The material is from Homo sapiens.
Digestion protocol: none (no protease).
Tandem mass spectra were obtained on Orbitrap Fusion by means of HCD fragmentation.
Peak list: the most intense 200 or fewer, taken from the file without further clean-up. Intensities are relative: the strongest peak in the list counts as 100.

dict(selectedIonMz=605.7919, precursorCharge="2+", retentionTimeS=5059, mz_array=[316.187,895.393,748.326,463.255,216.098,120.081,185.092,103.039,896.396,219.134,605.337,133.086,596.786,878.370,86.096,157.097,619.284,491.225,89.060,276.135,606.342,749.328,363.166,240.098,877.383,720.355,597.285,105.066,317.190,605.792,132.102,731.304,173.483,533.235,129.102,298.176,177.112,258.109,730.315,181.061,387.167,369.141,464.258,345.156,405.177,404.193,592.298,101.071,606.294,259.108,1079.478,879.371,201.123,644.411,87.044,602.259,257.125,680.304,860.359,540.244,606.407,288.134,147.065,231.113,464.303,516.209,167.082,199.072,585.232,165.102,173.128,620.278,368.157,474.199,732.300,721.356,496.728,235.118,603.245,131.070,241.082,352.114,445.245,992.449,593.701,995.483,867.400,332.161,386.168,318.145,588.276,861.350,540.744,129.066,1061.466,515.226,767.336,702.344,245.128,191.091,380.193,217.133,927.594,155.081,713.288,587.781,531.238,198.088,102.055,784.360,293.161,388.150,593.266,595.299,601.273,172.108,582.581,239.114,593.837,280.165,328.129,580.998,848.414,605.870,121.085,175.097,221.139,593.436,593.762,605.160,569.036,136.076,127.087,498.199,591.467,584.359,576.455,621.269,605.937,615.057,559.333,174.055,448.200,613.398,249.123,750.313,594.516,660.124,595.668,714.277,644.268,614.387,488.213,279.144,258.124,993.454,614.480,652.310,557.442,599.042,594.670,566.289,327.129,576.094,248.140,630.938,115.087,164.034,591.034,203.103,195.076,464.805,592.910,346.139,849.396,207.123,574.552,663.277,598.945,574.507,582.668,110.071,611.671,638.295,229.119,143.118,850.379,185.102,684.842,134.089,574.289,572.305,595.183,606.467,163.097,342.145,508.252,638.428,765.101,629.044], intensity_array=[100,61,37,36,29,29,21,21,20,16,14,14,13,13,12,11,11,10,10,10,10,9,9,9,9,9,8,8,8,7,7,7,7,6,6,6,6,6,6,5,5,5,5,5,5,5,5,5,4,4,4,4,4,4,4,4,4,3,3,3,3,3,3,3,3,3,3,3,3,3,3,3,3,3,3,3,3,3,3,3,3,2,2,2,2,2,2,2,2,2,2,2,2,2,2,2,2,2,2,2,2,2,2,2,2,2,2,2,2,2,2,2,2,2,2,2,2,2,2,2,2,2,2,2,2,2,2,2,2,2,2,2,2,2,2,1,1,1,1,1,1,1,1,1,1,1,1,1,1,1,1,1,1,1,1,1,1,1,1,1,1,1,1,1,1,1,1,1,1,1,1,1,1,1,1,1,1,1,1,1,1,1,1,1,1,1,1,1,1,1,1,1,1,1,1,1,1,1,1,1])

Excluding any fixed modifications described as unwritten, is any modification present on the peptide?
No, none.

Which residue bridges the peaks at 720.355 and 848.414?
Gap: 128.059 | Match: glutamine (Q) | Residue mass: 128.059

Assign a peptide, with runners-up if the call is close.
{"SQFQQEFPSL": 0.99}

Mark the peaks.
- imm(L/I), 86.096
- imm(Q), 101.071
- imm(E), 102.055
- imm(F), 120.081
- imm(F) 13C, 121.085
- y1, 132.102
- PS-CO internal, 157.097
- PS-H2O internal, 167.082
- PS internal, 185.092
- b2-H2O, 198.088
- b2-NH3, 199.072
- y2-H2O, 201.123
- b2, 216.098
- FP-CO internal, 217.133
- y2, 219.134
- QE-H2O internal, 240.098
- FP internal, 245.128
- QF-CO internal, 248.140
- QQ internal, 257.125
- QE internal, 258.109
- QF internal, 276.135
- y3-H2O, 298.176
- y3, 316.187
- y3 13C, 317.190
- FPS internal, 332.161
- b3-H2O, 345.156
- b3-NH3, 346.139
- b3, 363.166
- QQE-H2O internal, 368.157
- QQE internal, 386.168
- QEF-H2O internal, 387.167
- QFQ internal, 404.193
- QEF internal, 405.177
- y4-H2O, 445.245
- y4, 463.255
- y4 13C, 464.258
- b4-NH3, 474.199
- b4, 491.225
- FQQE internal, 533.235
- y5-H2O, 574.289
- y5, 592.298
- parent-H2O 2+, 596.786
- parent-H2O 2+ 13C, 597.285
- b5-H2O, 601.273
- b5-NH3, 602.259
- parent 2+, 605.792
- parent 2+ 13C, 606.294
- b5, 619.284
- y6-H2O, 702.344
- y6, 720.355
- y6 13C, 721.356
- b6-H2O, 730.315
- b6-NH3, 731.304
- b6, 748.326
- b6 13C, 749.328
- y7, 848.414
- a7, 867.400
- b7-H2O, 877.383
- b7-NH3, 878.370
- b7-NH3 13C, 879.371
- b7, 895.393
- b7 13C, 896.396
- b8, 992.449
- b8 13C, 993.454
- y8, 995.483
- b9-H2O, 1061.466
- b9, 1079.478

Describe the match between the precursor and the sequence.
The error is +2.2 ppm relative to the theoretical m/z of 605.7906.

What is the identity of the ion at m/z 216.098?
That's b2 at m/z 216.098, in other words the first 2 residues (SQ), charge 1+.

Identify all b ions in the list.
b2, b3, b4, b5, b6, b7, b8 and b9.